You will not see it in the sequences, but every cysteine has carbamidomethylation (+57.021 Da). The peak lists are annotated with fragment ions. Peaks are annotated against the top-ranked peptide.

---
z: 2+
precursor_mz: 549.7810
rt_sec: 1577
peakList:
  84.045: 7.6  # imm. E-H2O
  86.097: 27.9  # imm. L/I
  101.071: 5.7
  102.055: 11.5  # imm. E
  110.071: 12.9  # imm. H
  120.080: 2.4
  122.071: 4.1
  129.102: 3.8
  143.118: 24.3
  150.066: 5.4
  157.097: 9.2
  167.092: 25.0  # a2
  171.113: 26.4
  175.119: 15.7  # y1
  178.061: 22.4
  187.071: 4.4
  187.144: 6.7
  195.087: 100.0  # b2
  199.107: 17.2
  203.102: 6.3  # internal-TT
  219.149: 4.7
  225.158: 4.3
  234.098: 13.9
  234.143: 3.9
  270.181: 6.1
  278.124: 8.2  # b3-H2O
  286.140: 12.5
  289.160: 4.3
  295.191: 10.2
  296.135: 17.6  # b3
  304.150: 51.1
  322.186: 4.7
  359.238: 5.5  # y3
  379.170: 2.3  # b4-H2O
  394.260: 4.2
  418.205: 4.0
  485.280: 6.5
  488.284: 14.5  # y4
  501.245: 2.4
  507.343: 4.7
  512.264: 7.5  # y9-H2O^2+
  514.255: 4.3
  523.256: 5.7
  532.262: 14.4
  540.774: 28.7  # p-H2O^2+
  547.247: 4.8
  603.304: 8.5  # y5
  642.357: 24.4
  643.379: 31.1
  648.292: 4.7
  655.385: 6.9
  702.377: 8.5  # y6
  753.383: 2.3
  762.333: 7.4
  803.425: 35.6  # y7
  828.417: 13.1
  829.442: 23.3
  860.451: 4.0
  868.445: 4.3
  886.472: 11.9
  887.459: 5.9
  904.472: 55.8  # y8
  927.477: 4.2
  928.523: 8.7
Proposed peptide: GHTTVDELAR
Estimated probability: 99%
Chemical formula: C45H75N15O17
Calculated monoisotopic mass: 1097.5465 Da
Explained intensity: 47%
Source protein: Plectin (PLEC, Q15149)
Position in protein: 2812-2821

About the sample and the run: This sample is of Homo sapiens origin. Conditions of this sample: strain: HCA2-hTert; material: primary fibroblasts; genotype: ATG5 knockout; treatment: heavy SILAC labeling (13C6 Arg, 13C6 Lys); time: 4 days of labeling; medium: SILAC MEM with 15% dialyzed FBS; setting: confluent quiescent culture; fraction: 2. These are HCD spectra.